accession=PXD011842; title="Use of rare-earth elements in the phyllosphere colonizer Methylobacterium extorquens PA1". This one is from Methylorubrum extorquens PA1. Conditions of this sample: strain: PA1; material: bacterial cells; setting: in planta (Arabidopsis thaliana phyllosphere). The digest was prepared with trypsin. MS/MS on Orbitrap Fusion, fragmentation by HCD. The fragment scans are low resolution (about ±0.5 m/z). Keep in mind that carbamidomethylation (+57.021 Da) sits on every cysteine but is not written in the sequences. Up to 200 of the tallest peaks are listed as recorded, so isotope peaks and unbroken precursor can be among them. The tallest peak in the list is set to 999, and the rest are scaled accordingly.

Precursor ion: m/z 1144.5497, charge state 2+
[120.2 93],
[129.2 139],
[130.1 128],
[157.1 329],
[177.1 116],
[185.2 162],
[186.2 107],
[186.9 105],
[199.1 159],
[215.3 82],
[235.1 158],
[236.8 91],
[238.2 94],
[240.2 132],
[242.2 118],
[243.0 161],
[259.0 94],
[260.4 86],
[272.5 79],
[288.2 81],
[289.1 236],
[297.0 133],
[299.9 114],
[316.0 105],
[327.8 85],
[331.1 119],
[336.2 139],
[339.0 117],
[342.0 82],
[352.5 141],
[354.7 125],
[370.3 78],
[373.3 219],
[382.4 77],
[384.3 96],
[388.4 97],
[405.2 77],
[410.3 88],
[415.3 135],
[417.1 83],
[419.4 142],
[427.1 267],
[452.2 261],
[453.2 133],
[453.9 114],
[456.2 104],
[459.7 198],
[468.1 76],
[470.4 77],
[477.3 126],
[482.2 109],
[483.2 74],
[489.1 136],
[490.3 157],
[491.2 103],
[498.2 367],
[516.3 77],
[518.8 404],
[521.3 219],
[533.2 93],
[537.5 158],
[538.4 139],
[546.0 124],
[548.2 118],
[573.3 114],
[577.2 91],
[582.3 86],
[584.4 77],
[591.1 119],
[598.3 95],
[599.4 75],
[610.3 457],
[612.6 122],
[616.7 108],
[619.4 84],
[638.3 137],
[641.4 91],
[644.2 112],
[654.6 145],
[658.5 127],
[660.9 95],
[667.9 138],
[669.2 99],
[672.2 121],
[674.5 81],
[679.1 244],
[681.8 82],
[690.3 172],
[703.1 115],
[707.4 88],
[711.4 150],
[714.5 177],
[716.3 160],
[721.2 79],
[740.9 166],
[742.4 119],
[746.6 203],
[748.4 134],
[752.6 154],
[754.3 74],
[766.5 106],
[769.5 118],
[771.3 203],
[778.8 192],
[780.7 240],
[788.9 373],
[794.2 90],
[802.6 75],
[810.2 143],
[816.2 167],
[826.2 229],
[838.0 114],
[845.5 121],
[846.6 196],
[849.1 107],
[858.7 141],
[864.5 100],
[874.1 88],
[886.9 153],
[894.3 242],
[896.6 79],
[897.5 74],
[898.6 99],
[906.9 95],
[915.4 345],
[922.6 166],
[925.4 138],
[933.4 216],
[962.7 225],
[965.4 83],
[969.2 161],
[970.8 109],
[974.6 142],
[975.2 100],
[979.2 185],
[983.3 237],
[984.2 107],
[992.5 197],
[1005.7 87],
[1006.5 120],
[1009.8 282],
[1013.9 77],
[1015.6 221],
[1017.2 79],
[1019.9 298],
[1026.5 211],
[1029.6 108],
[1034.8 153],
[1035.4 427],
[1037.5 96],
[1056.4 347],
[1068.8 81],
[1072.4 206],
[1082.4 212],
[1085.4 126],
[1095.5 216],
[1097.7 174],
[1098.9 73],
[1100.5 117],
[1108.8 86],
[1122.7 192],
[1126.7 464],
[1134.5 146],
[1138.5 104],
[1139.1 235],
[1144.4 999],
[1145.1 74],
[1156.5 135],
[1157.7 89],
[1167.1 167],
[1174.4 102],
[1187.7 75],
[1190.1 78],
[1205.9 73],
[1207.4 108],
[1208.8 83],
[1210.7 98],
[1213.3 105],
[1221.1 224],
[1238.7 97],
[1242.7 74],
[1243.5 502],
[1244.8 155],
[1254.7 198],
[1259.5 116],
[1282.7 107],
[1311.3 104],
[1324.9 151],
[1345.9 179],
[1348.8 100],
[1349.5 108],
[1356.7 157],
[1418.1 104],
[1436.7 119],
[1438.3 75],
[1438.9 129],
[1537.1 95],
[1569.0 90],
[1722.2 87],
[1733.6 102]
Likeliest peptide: ALQNAGYDVLSFDNGLSAYNR
Match confidence: secure
Calculated mass: 2287.0869 Da
Precursor mass error: -0.9 ppm
Share of listed intensity explained: 10%
Bond coverage: 9 of 20
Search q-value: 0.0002
Source protein: Response regulator (BK022_11570, A0A1S1P663)
Neutral mass: 2287.085 Da
Interpreted peaks: a2 157.1 | y2 289.1 | b4 427.1 | y3 452.2 | b5 498.2 | y5 610.3 | y8 894.3 | y10-H2O 1138.5 | y10 1156.5 | y11 1243.5 | y12 1356.7